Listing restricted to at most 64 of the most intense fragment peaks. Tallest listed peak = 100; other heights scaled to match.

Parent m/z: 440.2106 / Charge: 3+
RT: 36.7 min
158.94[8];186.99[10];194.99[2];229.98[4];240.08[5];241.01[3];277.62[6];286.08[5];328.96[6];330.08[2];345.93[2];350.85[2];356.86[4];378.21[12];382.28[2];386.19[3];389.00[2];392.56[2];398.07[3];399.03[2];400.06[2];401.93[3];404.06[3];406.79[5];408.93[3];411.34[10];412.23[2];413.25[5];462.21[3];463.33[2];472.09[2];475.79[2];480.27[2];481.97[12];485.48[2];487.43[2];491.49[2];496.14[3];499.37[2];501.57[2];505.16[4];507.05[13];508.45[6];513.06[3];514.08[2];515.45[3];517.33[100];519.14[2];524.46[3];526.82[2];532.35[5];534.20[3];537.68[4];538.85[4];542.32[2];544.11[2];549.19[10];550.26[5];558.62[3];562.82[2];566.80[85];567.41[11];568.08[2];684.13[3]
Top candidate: DAVAREQQRMD 99%
Chemical formula: C51H87N19O20S | Explained intensity: 54% | Bond coverage: 4 of 10 | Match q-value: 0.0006 | Protein: Probable proteasome subunit alpha type-5 (pup2, Q9UT97) | Residues: 237-247 | Protein's organism: Schizosaccharomyces pombe | Precursor neutral mass: 1317.610 Da | Order taken from the database: D1-A2, R5-Q7, Q8-D11
Ions assigned: 186.99 = b2+, 286.08 = b3+, 378.21 = y9+++, 481.97 = y7++, 517.33 = y8++, 549.19 = y4+, 566.80 = y9++

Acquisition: Sample source (organism): Schizosaccharomyces pombe OY26. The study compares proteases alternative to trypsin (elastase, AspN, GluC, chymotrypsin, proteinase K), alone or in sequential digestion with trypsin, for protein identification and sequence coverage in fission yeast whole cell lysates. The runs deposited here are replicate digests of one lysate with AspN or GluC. Experimental condition: strain: oy26; material: whole cell lysate; extract: in-gel digest with AspN. The proteins had been digested by Asp-N. MS2 spectra: CID, acquired on LTQ Orbitrap Elite. Fragment m/z values are accurate only to about 0.5.